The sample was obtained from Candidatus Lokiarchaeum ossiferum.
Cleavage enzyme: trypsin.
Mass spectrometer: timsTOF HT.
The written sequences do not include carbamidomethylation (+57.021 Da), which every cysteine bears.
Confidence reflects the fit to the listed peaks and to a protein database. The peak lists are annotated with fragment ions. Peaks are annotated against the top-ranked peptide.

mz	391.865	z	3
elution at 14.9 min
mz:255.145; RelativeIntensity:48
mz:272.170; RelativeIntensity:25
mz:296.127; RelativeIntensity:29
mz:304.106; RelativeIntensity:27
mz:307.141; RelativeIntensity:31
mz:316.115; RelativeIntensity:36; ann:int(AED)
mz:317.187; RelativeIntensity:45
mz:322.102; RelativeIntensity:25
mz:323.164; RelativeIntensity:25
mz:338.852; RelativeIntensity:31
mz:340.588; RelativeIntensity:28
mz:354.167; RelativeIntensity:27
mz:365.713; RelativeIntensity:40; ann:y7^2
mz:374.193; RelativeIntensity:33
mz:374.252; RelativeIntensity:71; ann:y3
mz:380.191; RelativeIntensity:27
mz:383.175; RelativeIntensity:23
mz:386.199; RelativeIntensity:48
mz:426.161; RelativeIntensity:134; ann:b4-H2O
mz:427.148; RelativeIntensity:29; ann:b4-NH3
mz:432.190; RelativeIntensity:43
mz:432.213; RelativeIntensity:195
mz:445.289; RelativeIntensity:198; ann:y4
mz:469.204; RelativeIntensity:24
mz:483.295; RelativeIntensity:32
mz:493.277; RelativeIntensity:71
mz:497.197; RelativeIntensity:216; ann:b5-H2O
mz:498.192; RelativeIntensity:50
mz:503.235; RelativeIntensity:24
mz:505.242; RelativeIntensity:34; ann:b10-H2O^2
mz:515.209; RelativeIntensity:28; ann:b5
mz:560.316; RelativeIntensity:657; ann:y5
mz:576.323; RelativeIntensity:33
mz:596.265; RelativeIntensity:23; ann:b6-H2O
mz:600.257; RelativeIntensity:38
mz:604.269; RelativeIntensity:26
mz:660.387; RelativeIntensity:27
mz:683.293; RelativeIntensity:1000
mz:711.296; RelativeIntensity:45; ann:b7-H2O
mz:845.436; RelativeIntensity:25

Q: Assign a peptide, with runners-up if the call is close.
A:
1. QAEDAVDAARK, probability 0.99

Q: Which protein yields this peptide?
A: Ketoisovalerate oxidoreductase subunit VorA (NEF87_002421, A0ABY6HRK0), residues 286 to 296.

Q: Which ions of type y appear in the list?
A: y3, y4, y5 and y7.

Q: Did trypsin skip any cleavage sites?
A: After R10; 1 in total.